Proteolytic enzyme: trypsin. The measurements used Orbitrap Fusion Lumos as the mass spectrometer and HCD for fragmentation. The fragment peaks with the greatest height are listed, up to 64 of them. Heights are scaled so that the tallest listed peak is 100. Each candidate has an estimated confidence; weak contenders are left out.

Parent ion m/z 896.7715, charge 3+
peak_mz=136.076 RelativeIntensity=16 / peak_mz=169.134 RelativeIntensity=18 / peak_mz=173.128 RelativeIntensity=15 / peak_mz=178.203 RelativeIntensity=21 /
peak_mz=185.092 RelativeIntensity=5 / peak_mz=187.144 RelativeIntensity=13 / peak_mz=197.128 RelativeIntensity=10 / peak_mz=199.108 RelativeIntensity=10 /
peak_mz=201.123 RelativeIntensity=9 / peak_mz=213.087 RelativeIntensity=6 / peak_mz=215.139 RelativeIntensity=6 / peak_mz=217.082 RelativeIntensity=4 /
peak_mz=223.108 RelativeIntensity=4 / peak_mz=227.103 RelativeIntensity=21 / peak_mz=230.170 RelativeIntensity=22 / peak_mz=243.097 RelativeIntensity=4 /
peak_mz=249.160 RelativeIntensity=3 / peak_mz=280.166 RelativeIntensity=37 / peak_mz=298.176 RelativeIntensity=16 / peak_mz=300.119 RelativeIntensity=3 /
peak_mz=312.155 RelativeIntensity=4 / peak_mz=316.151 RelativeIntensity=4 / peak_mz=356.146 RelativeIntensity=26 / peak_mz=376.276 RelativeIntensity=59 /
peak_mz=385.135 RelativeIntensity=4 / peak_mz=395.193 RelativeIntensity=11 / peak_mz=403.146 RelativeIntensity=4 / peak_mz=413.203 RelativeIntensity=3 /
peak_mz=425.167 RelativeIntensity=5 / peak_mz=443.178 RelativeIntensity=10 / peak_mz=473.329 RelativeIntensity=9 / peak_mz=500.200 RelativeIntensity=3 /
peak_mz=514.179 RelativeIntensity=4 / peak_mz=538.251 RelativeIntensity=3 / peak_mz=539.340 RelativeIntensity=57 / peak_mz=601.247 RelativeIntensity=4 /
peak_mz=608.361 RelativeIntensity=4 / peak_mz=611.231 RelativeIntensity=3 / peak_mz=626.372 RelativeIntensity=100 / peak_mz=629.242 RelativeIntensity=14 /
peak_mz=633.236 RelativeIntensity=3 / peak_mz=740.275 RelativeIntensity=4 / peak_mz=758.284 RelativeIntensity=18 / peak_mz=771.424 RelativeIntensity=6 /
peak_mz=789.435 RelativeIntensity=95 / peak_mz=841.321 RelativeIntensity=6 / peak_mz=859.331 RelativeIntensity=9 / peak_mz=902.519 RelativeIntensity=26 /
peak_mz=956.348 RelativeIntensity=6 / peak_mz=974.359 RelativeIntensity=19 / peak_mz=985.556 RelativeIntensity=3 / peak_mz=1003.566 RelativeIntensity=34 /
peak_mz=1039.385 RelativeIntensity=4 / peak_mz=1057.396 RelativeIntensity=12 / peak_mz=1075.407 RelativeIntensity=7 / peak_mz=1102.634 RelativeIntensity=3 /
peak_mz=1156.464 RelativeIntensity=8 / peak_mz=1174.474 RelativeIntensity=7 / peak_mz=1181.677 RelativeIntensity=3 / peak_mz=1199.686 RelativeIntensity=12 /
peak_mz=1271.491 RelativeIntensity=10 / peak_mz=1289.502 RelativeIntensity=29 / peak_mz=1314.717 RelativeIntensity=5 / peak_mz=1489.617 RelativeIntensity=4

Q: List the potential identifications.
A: SLPEESGEETDTVDPVTLYSYK(tmt) (confidence 99%)

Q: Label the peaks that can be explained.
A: Imm-Y = 136.076 | internal-PV-CO = 169.134 | a(2)+ = 173.128 | internal-DP-CO = 185.092 | internal-TL-CO = 187.144 | internal-PV = 197.128 | internal-PE-CO = 199.108 | b(2)+ = 201.123 | internal-DP = 213.087 | internal-TL = 215.139 | internal-ES = 217.082 | internal-PE = 227.103 | whole tag = 230.170 | b(3)-H2O+ = 280.166 | b(3)+ = 298.176 | internal-VDP = 312.155 | internal-DTV = 316.151 | internal-PEE = 356.146 | y(1)+ = 376.276 | internal-EESG = 403.146 | internal-TVDP = 413.203 | internal-PEES = 443.178 | internal-PEESG = 500.200 | b(5)-H2O+ = 538.251 | y(2)+ = 539.340 | y(3)-H2O+ = 608.361 | y(3)+ = 626.372 | internal-PEESGE = 629.242 | y(4)-H2O+ = 771.424 | y(4)+ = 789.435 | y(5)+ = 902.519 | y(6)-H2O+ = 985.556 | y(6)+ = 1003.566 | y(7)+ = 1102.634 | b(11)-H2O+ = 1156.464 | b(11)+ = 1174.474 | y(8)-H2O+ = 1181.677 | y(8)+ = 1199.686 | y(9)+ = 1314.717 | b(14)+ = 1489.617

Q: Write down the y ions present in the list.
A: y1, y2, y3, y4, y5, y6, y7, y8 and y9.

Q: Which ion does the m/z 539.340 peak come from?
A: Assignment for m/z 539.340: y(2)+, i.e. the last 2 residues (YK), charge 1+.

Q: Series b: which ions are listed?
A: b2, b3, b11 and b14.